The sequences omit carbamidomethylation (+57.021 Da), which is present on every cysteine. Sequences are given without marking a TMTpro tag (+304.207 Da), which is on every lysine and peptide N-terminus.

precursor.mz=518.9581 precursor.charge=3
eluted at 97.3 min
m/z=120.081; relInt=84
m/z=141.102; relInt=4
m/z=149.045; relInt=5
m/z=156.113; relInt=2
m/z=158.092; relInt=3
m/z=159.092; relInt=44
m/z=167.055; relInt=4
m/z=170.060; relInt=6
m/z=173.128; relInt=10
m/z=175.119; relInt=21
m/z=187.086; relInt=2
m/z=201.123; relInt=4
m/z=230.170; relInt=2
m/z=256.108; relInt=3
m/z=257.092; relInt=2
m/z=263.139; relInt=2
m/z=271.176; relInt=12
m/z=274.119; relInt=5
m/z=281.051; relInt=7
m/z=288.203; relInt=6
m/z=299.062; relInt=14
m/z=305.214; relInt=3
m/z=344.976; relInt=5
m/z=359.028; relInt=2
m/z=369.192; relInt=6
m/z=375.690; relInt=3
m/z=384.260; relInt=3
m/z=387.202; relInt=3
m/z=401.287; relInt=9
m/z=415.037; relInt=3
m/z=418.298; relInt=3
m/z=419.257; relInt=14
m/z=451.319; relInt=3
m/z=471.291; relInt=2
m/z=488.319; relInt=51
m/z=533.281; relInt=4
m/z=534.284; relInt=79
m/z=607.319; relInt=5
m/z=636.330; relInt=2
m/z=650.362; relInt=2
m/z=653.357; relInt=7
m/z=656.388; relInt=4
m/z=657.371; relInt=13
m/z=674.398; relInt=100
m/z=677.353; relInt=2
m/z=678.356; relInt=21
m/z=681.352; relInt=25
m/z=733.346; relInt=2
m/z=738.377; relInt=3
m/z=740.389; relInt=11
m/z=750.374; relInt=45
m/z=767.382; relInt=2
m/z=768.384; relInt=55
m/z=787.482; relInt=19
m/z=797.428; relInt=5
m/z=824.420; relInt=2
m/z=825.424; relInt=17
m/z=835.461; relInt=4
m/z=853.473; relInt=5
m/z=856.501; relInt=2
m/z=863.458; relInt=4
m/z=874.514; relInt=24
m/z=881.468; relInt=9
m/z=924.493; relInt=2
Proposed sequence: NDFSIWSILR
Conf.: confident
Calculated monoisotopic mass: 1553.8527 Da; Intensity explained: 83%; Cleavages seen: 9 of 9; Source protein: Oxysterol-binding protein-related protein 1 (Osbpl1a, Q8K4M9); Protein positions: 545-554; Organism: Rattus norvegicus; Precursor neutral mass: 1553.852 Da
Interpreted peaks:
m/z=120.081; relInt=84; id=Imm-F
m/z=141.102; relInt=4; id=none
m/z=149.045; relInt=5; id=none
m/z=156.113; relInt=2; id=none
m/z=158.092; relInt=3; id=y1-NH3
m/z=159.092; relInt=44; id=Imm-W
m/z=167.055; relInt=4; id=none
m/z=170.060; relInt=6; id=none
m/z=173.128; relInt=10; id=internal SI-CO
m/z=175.119; relInt=21; id=y1
m/z=187.086; relInt=2; id=none
m/z=201.123; relInt=4; id=internal SI
m/z=230.170; relInt=2; id=none
m/z=256.108; relInt=3; id=internal WS-H2O
m/z=257.092; relInt=2; id=none
m/z=263.139; relInt=2; id=none
m/z=271.176; relInt=12; id=y2-NH3
m/z=274.119; relInt=5; id=internal WS
m/z=281.051; relInt=7; id=none
m/z=288.203; relInt=6; id=y2
m/z=299.062; relInt=14; id=none
m/z=305.214; relInt=3; id=cleaved tag
m/z=344.976; relInt=5; id=none
m/z=359.028; relInt=2; id=none
m/z=369.192; relInt=6; id=internal SIW-H2O
m/z=375.690; relInt=3; id=none
m/z=384.260; relInt=3; id=y3-NH3
m/z=387.202; relInt=3; id=internal SIW
m/z=401.287; relInt=9; id=y3
m/z=415.037; relInt=3; id=none
m/z=418.298; relInt=3; id=none
m/z=419.257; relInt=14; id=b1
m/z=451.319; relInt=3; id=none
m/z=471.291; relInt=2; id=y4-NH3
m/z=488.319; relInt=51; id=y4
m/z=533.281; relInt=4; id=none
m/z=534.284; relInt=79; id=b2
m/z=607.319; relInt=5; id=none
m/z=636.330; relInt=2; id=none
m/z=650.362; relInt=2; id=none
m/z=653.357; relInt=7; id=a3
m/z=656.388; relInt=4; id=y5-H2O
m/z=657.371; relInt=13; id=y5-NH3
m/z=674.398; relInt=100; id=y5
m/z=677.353; relInt=2; id=none
m/z=678.356; relInt=21; id=none
m/z=681.352; relInt=25; id=b3
m/z=733.346; relInt=2; id=none
m/z=738.377; relInt=3; id=none
m/z=740.389; relInt=11; id=a4
m/z=750.374; relInt=45; id=b4-H2O
m/z=767.382; relInt=2; id=none
m/z=768.384; relInt=55; id=b4
m/z=787.482; relInt=19; id=y6
m/z=797.428; relInt=5; id=none
m/z=824.420; relInt=2; id=none
m/z=825.424; relInt=17; id=none
m/z=835.461; relInt=4; id=none
m/z=853.473; relInt=5; id=a5
m/z=856.501; relInt=2; id=y7-H2O
m/z=863.458; relInt=4; id=b5-H2O
m/z=874.514; relInt=24; id=y7
m/z=881.468; relInt=9; id=b5
m/z=924.493; relInt=2; id=none

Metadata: The sample was sourced from Rattus norvegicus. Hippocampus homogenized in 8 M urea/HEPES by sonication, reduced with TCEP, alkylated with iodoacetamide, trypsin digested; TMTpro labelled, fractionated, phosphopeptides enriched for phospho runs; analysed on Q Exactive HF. Recorded for this sample: material: hippocampus; time: young adult (8 weeks old at start); tmt mix: ethanol gavage and water gavage rats; fraction: 17. The digestion used trypsin. Run on Q Exactive HF.